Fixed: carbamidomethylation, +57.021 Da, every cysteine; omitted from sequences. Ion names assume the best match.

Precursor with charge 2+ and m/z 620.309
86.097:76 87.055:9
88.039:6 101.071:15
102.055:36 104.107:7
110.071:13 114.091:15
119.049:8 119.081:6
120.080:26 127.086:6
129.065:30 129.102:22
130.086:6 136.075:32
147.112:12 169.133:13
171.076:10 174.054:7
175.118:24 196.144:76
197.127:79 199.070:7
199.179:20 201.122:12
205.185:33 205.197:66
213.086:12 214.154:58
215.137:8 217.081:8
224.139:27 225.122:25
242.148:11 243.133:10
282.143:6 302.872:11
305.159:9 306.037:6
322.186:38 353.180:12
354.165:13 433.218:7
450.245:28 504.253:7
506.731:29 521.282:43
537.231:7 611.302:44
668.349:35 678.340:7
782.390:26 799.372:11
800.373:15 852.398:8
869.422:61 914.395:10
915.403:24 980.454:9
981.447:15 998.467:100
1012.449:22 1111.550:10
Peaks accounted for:
- 175.12: y1 +R
- 322.19: y2 +F
- 450.25: y3 +Q
- 521.28: y4 +A
- 668.35: y5 +F
- 782.39: y6 +N
- 869.42: y7 +S
- 998.47: y8 +E
- 1111.55: y9 +I
- 242.15: b2 +QI
- 305.16: y2-NH3
- 433.22: y3-NH3
- 504.25: y4-NH3
- 852.40: y7-NH3
- 980.45: y8-H2O
- 981.45: y8-NH3
- 224.14: b2-H2O
- 225.12: b2-NH3
- 353.18: b3-H2O
- 354.17: b3-NH3
- 101.07: a1
- 214.15: a2
- 611.30: parent-H2O^2
- 199.07: int ES-H2O
- 215.14: int IE-CO
- 217.08: int ES
- 243.13: int IE
- 86.10: immonium L/I
- 87.06: immonium N
- 102.06: immonium E
- 120.08: immonium F
First choice: QIESNFAQFR
ID confidence: confident, 99%
Runners-up: none
Modified residues: none
Elemental formula: C55H82N16O17
Monoisotopic mass: 1238.6044 Da
Explained intensity: 56%
Bond coverage: 9 of 9
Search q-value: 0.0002
Protein match: Dystrophin (Dmd, P11531)
Residues: 1960-1969
Measured neutral mass: 1238.603 Da

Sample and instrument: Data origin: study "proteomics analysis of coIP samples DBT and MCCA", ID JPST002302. The sample under study is from Mus musculus. The proteins had been digested by trypsin. Setup: Q Exactive, HCD.